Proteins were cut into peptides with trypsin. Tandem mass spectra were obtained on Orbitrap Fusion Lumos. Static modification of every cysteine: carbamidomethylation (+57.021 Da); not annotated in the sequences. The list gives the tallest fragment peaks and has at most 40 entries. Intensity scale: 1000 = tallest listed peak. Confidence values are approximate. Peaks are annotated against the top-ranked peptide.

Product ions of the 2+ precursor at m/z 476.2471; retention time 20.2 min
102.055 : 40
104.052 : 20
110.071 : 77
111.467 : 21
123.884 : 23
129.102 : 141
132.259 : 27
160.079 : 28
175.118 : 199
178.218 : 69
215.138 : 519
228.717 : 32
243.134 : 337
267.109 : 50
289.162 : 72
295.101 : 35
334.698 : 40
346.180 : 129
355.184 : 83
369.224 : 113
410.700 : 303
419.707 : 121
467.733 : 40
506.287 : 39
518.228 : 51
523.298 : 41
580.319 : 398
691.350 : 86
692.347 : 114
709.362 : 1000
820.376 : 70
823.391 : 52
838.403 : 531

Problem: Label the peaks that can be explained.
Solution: 102.055 imm(E) | 175.118 y1 | 215.138 a2 | 243.134 b2 | 346.180 y6-H2O^2+ | 355.184 y6^2+ | 410.700 y7-H2O^2+ | 419.707 y7^2+ | 467.733 precursor-NH3^2+ | 523.298 y4 | 580.319 y5 | 691.350 y6-H2O | 709.362 y6 | 838.403 y7

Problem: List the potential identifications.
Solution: IEEGGYKR
ID confidence: almost certain, 99%

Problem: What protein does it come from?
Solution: NAD-capped RNA hydrolase NUDT12 (NUDT12, Q9BQG2), residues 293 to 300.

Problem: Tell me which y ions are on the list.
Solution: y1, y4, y5, y6 and y7.

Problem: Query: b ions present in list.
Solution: b2.

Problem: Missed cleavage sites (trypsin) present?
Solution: 1 left uncut: after K7.